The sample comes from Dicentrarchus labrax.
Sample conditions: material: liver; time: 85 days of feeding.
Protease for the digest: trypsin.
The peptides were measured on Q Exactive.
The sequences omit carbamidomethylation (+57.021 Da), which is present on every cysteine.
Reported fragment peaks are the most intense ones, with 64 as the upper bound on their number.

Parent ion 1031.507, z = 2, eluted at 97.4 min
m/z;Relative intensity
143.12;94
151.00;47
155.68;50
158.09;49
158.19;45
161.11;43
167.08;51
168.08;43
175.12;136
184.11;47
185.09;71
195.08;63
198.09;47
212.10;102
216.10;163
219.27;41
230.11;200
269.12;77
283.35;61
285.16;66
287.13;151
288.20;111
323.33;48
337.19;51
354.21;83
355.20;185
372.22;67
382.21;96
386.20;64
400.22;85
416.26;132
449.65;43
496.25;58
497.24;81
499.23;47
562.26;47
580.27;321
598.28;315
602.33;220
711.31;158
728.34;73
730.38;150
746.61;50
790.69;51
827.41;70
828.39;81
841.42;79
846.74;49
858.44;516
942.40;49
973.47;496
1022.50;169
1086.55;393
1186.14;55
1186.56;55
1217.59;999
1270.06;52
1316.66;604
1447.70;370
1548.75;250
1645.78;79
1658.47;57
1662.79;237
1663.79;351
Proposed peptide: QTGINTMVMLDQQGEQLR
Conf.: confident, 99%
Calculated monoisotopic mass: 2060.9983 Da; Share of listed intensity explained: 78%; Protein match: Synaptosomal-associated protein (LOC127361537, A0A8C4D8T7); Position in protein: 58-75; Organism: Dicentrarchus labrax; Precursor neutral mass: 2060.999 Da; Order not shown by the fragments: Q1-T2, G14-E15
Peaks accounted for:
y(1): 175.12
y(2): 288.20
y(3): 416.26
y(5): 602.33
y(6): 730.38
y(7): 858.44
y(8): 973.47
y(9): 1086.55
y(10): 1217.59
y(11): 1316.66
y(12): 1447.70
y(13): 1548.75
y(14): 1662.79
b(2): 230.11
b(3): 287.13
b(4): 400.22
y(1)-NH3: 158.09
y(7)-NH3: 841.42
y(14)-NH3: 1645.78
b(2)-H2O: 212.10
b(3)-H2O: 269.12
b(4)-H2O: 382.21
b(5)-H2O: 496.25
b(5)-NH3: 497.24
b(6)-NH3: 598.28
b(7)-H2O: 728.34
b(8)-H2O: 827.41
b(8)-NH3: 828.39
b(11)-H2O: 1186.56
a(4): 372.22
precursor-H2O^2: 1022.50
int NT-H2O: 198.09
int NT: 216.10
int GIN: 285.16
int TGIN: 386.20
y(14)+i: 1663.79